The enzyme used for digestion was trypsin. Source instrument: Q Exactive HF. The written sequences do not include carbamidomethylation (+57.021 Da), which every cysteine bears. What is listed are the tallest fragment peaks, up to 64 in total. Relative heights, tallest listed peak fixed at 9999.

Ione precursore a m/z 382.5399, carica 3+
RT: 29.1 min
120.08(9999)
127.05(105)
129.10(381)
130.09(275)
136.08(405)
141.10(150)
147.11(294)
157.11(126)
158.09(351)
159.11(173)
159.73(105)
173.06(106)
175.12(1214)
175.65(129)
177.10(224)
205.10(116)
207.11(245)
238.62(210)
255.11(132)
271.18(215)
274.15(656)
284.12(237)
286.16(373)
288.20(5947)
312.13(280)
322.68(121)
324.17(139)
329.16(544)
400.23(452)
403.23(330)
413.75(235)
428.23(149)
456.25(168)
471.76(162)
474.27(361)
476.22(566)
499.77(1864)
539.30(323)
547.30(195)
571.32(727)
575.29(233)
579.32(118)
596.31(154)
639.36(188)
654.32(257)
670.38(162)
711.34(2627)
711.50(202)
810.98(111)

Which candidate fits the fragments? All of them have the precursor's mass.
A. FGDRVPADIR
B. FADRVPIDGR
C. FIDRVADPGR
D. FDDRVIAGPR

Result: A, FGDRVPADIR. Series b and y, matched ions: 13 for A, 3 for B, 2 for C and 3 for D.

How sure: secure
Fragment ions: 120.08 [imm. F], 157.11 [y1-18], 158.09 [y1-17], 173.06 [int(GD)], 175.12 [y1], 177.10 [a2], 205.10 [b2], 238.62 [b4^2], 271.18 [y2-17], 284.12 [int(PAD)], 286.16 [y5^2], 288.20 [y2], 329.16 [int(GDR)], 403.23 [y3], 413.75 [y7^2], 428.23 [int(GDRV)], 456.25 [y4-18], 474.27 [y4], 476.22 [b4], 499.77 [y9^2], 571.32 [y5], 575.29 [b5], 670.38 [y6]